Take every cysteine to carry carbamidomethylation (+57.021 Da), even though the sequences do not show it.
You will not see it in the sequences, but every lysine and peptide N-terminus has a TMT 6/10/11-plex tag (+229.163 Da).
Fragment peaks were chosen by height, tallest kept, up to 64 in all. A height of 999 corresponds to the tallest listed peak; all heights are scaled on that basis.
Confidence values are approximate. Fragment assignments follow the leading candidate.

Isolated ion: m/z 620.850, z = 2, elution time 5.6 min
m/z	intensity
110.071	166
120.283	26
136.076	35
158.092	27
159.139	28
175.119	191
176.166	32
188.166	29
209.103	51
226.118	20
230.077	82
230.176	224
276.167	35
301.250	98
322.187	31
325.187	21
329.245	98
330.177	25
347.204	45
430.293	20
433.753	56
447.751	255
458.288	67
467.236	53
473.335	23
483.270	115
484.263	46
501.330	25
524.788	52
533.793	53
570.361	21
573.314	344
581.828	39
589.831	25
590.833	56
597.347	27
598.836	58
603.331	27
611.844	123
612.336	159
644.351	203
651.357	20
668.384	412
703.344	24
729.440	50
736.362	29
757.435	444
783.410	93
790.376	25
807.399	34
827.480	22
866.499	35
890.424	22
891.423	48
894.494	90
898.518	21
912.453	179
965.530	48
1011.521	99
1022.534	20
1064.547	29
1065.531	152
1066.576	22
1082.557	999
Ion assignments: {"immonium H": 110.07, "y1-NH3": 158.09, "y1": 175.12, "internal HA": 209.10, "y2": 276.17, "a1": 301.25, "internal ALH": 322.19, "b1": 329.25, "y3-NH3": 330.18, "y3": 347.20, "a2": 430.29, "b6++": 447.75, "b2": 458.29, "y4-NH3": 467.24, "b7++": 483.27, "y4": 484.26, "b8-H2O++": 524.79, "b8++": 533.79, "b3": 573.31, "y5": 597.35, "parent-H2O++": 611.84, "parent-NH3++": 612.34, "b4": 644.35, "y6-NH3": 651.36, "y6": 668.38, "a5": 729.44, "b5": 757.44, "y7": 783.41, "a6": 866.50, "b6": 894.49, "y8": 912.45, "b7": 965.53, "b8": 1066.58}
Assignment: VEDALHATR
Chance of being right: 99%
Calculated mass: 1239.6774 Da; Explained intensity: 61%; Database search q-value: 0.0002; Residues the ladder does not order: none

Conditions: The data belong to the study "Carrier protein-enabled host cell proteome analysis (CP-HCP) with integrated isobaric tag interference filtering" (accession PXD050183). Sample from Escherichia coli. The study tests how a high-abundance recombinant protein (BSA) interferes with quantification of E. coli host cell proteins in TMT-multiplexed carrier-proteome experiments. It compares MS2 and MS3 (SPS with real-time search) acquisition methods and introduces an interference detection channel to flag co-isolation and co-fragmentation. Sample details: strain: DH5-alpha; material: cell lysate digest; medium: LB broth. Proteins were subjected to digestion with trypsin. Instrument: Orbitrap Fusion (fragmentation by HCD).